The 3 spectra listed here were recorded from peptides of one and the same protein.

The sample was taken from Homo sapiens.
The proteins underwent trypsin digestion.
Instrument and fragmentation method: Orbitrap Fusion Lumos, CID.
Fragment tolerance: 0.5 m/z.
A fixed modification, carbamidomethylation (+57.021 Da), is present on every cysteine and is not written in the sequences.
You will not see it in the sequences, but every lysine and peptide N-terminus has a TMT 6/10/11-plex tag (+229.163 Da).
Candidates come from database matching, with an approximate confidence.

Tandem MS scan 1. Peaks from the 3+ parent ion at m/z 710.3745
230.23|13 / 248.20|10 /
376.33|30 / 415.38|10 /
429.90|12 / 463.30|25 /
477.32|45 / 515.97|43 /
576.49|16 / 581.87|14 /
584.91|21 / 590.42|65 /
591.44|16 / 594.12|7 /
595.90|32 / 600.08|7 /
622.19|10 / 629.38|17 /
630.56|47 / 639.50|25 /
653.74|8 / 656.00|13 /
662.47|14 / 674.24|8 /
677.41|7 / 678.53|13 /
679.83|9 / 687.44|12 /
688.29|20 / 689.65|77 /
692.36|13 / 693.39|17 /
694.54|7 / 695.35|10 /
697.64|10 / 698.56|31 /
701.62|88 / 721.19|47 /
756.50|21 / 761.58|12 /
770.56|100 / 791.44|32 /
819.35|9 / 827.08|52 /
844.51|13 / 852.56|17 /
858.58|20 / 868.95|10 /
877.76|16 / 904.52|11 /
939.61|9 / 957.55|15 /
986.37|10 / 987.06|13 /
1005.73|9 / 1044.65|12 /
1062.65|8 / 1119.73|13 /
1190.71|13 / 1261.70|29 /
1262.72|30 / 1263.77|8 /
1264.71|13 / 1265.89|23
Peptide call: QYTVHGDCSYVLTK [very strong]
Peak assignments: 770.56 is b11++ | 689.65 is y4 | 590.42 is y3 | 827.08 is b12++ | 721.19 is b10++ | 477.32 is y2 | 515.97 is b7++ | 595.90 is b8++ | 376.33 is y1 | 639.50 is b9++ | 858.58 is b5 | 693.39 is a4 | 852.56 is y5 | 591.44 is y3 isotope | 877.76 is b13++ or y13-H2O++ | 761.58 is b11-H2O++ | 429.90 is b5++ | 939.61 is y6

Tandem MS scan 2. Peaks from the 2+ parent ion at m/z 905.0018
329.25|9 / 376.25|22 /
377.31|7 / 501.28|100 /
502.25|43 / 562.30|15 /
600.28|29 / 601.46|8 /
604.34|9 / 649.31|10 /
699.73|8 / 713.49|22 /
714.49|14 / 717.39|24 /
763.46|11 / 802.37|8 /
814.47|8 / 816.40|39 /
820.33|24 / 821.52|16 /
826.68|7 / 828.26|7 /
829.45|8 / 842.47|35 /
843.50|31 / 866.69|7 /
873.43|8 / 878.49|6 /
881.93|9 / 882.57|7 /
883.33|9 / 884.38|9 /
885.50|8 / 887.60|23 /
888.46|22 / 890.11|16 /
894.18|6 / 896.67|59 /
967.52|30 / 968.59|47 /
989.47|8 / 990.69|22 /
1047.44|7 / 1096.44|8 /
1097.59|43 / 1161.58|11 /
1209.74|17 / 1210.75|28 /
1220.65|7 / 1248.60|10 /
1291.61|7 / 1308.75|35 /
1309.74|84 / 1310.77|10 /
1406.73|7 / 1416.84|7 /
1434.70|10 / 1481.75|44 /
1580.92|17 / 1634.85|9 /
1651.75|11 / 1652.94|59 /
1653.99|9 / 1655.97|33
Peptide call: VGDVLEFGNSWK [very strong]
Peak assignments: 501.28 is b3 | 502.25 is b3 isotope | 842.47 is b6 | 1308.75 is y9 | 967.52 is y6 | 600.28 is b4 | 820.33 is y5 | 376.25 is y1 | 713.49 is b5 | 1209.74 is y8 | 821.52 is y5 isotope | 562.30 is y2 | 763.46 is y4 | 649.31 is y3 | 329.25 is b1 | 1096.44 is y7 | 814.47 is a6 | 802.37 is y5-H2O | 601.46 is b4 isotope | 989.47 is b7 | 1406.73 is y10-NH3 | 1291.61 is y9-NH3 | 1416.84 is b11-NH3 | 377.31 is y1 isotope

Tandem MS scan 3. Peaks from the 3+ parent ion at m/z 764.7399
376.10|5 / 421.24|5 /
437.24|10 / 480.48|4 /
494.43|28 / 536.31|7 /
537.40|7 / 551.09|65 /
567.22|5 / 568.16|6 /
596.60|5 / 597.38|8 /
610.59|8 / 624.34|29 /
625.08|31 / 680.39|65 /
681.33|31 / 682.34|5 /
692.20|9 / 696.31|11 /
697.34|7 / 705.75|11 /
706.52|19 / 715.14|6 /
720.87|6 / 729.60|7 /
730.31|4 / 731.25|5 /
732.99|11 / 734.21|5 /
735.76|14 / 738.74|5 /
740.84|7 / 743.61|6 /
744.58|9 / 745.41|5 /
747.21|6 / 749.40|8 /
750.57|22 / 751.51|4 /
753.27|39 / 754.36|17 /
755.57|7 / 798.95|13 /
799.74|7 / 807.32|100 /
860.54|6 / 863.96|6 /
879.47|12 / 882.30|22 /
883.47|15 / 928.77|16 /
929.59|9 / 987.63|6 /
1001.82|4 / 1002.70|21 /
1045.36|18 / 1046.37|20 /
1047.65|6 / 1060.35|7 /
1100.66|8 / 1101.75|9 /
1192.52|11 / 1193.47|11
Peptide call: HTVIPPLLFYEGCVFDR [very strong]
Peak assignments: 807.32 is y13++ | 680.39 is b4 | 551.09 is b8++ | 753.27 is y6 | 681.33 is b4 isotope | 624.34 is b9++ | 494.43 is b7++ | 882.30 is y7 | 1045.36 is y8 | 754.36 is y6 isotope | 928.77 is b14++ | 883.47 is y7 isotope | 798.95 is b12++ | 879.47 is b13++ | 705.75 is b10++ | 696.31 is y5 | 1192.52 is y9 | 437.24 is y3 | 1100.66 is b8 | 749.40 is a5 or y12-H2O++ | 536.31 is y4 | 987.63 is b7 | 567.22 is b3

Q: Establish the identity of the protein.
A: Mucin-5AC (MUC5AC, P98088).